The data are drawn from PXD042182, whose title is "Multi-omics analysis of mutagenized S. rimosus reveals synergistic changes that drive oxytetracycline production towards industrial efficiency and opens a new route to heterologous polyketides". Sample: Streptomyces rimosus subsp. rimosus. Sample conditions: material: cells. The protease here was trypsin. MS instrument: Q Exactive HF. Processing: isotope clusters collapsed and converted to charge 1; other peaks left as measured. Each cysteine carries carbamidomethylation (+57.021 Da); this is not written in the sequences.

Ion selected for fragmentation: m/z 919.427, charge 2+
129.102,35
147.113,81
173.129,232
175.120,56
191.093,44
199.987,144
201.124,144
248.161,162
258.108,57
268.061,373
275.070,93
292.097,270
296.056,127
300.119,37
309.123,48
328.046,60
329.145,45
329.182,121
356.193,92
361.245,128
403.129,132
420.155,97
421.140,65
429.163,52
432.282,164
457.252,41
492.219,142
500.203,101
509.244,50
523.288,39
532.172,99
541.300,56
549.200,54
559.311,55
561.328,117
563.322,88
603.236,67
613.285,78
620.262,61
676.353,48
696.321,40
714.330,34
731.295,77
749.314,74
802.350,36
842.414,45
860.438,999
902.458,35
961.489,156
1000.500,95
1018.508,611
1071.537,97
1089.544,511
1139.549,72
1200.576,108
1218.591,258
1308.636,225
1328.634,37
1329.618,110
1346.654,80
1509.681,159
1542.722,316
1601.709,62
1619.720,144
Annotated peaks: [(147.113, "y_1"), (248.161, "y_2"), (361.245, "y_3"), (432.282, "y_4"), (561.328, "y_5"), (676.353, "y_6"), (860.438, "y_8"), (961.489, "y_9"), (1018.508, "y_10"), (1089.544, "y_11"), (1218.591, "y_12"), (1346.654, "y_13"), (1509.681, "y_14"), (201.124, "b_2"), (329.182, "b_3"), (492.219, "b_4"), (749.314, "b_6"), (129.102, "y_1-H2O"), (1000.500, "y_10-H2O"), (1071.537, "y_11-H2O"), (1200.576, "y_12-H2O"), (1328.634, "y_13-H2O"), (1329.618, "y_13-NH3"), (1619.720, "y_15-H2O"), (731.295, "b_6-H2O"), (802.350, "b_7-H2O"), (173.129, "a_2"), (258.108, "int(QE)"), (292.097, "int(QM[Dioxidation])"), (300.119, "int(PSD)"), (329.145, "int(QEA)"), (403.129, "int(M[Dioxidation]QE-H2O)"), (420.155, "int(QM[Dioxidation]Q)"), (421.140, "int(M[Dioxidation]QE)"), (429.163, "int(PSDE)"), (500.203, "int(PSDEA)"), (549.200, "int(QM[Dioxidation]QE)"), (613.285, "int(PSDEAL)")]
Proposed sequence: SLQM[Dioxidation]QEAGTPSDEALTK, 0.90
Explained intensity: 71%
Bond coverage: 14 of 16
Protein's organism: Streptomyces rimosus
Neutral mass: 1836.839 Da
Residues the ladder does not order: S1-L2, P10-S11